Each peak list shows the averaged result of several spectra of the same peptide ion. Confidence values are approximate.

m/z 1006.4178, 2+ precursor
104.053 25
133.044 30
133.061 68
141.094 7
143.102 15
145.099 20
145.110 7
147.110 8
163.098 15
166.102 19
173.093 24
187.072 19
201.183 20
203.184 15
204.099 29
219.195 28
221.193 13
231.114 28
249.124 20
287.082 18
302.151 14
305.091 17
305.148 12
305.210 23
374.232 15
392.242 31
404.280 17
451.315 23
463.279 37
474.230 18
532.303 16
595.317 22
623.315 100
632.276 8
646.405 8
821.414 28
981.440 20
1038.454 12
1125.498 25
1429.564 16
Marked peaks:
133.061 y1 +N
204.099 y2 +A
305.148 y3 +T
392.242 b1 +(+304.21)-S
463.279 b2 +A
623.315 b3 +C(+57.02)
821.414 b5 +PT
981.440 b6 +C(+57.02)
1038.454 b7 +G
1125.498 b8 +S
1429.564 b11 +C(+57.02)SG
187.072 y2-NH3
595.317 a3
145.099 internal TA-CO
173.093 internal TA
231.114 internal FT-H2O
249.124 internal FT
287.082 internal C(+57.02)GS-H2O
305.091 internal C(+57.02)GS
104.053 immonium M
133.044 immonium C(cam)
305.210 cleaved tag
Possible identities: {"(+304.21)-SAC(+57.02)PTC(+57.02)GSC(+57.02)SGMFTAN": "almost certain, 99%"}
Molecular formula: C72[13C]7H126N23[15N]O29S4
Calculated monoisotopic mass: 2010.8211 Da
Bonds covered: 11 of 15
Protein: Dihydroxy-acid dehydratase (ilvD, P05791)
Position in protein: 187-202
Residues the ladder does not order: P4-T5, C9-G11, M12-F13

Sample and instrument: Species: Escherichia coli. Acquired with HCD fragmentation.